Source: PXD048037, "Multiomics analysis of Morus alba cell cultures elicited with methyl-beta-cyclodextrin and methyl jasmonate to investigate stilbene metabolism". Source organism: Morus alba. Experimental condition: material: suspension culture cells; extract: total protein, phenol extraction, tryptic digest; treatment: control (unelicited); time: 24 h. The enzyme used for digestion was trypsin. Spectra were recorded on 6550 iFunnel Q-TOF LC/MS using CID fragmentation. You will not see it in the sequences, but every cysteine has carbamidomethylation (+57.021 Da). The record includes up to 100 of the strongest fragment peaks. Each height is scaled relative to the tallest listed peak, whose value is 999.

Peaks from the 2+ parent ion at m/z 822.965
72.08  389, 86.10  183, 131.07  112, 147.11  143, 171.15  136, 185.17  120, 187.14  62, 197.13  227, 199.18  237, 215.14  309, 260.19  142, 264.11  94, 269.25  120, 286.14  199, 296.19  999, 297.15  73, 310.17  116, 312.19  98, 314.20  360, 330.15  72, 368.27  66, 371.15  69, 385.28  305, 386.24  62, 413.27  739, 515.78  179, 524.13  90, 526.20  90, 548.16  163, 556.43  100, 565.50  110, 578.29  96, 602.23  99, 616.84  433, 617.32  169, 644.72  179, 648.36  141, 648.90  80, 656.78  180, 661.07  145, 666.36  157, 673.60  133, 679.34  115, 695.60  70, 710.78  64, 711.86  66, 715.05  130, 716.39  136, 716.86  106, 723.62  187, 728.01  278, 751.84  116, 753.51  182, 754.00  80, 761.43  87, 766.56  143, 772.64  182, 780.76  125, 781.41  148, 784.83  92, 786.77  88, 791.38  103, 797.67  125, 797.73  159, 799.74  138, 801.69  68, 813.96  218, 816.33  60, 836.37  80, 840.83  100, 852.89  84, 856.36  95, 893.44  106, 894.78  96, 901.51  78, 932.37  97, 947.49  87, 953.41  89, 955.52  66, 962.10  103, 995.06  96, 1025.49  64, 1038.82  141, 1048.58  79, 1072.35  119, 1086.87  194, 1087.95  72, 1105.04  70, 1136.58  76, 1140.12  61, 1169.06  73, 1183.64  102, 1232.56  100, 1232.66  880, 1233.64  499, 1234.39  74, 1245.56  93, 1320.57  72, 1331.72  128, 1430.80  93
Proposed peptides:
#1 ITVVPSTWLASETLK (high, 99%)
Formula: C76H125N17O23; Calculated mass: 1643.9134 Da; Cleavages seen: 8 of 14; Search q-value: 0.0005; Order taken from the database: I1-T2, P5-S6, T7-W8, A10-T13
Ion assignments:
mz,ion
72.08,imm(V)
86.10,imm(L/I)
147.11,y1
197.13,b2-H2O
215.14,b2
260.19,y2
286.14,int. PST
296.19,b3-H2O
314.20,b3
385.28,a4
413.27,b4
515.78,y9-H2O++
648.36,y6
666.36,y12++
761.43,y7
813.96,precursor-H2O++
1048.58,y9
1232.66,y11
1331.72,y12
1430.80,y13